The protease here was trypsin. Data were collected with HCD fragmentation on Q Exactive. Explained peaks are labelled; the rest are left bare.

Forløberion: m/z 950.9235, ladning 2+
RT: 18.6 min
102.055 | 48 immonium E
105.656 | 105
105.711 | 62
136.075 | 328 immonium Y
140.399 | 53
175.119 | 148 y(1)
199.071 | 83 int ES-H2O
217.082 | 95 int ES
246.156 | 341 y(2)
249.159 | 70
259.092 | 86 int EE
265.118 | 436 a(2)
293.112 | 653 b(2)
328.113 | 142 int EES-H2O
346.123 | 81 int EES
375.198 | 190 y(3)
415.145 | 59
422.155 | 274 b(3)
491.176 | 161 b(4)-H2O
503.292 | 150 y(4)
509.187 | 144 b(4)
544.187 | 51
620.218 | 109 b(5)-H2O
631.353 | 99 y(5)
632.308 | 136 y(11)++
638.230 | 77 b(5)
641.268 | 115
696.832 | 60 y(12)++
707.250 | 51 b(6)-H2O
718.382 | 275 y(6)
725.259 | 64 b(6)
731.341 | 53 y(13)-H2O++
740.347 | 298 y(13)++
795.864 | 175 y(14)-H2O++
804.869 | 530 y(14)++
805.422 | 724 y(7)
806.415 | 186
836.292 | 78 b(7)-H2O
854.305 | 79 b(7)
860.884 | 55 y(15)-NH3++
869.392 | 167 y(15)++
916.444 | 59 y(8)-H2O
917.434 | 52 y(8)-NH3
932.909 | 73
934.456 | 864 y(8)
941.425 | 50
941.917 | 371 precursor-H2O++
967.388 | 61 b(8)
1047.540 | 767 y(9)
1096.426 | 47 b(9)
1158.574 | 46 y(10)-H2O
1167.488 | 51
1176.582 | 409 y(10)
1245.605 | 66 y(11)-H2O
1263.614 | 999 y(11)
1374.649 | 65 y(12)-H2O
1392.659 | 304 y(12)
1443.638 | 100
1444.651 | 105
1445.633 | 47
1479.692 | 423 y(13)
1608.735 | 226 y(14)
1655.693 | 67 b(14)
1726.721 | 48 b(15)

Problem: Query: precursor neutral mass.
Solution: 1899.832 Da = 2 × (m/z − 1.00728).

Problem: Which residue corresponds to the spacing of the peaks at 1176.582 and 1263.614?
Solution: gap=87.032; residue=serine (S); residue mass=87.032

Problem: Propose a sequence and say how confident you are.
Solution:
1. YEESQ[+0.9840]SELESSQKEAR | 99%

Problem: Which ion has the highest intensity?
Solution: The m/z 1263.614 peak is y(11), meaning the last 11 residues (SELESSQKEAR), charge 1+.

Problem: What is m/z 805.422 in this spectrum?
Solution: The ion observed at m/z 805.422 is y(7). It represents the last 7 residues (SSQKEAR), charge 1+.

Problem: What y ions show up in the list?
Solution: y1, y2, y3, y4, y5, y6, y7, y8, y9, y10, y11, y12, y13, y14 and y15.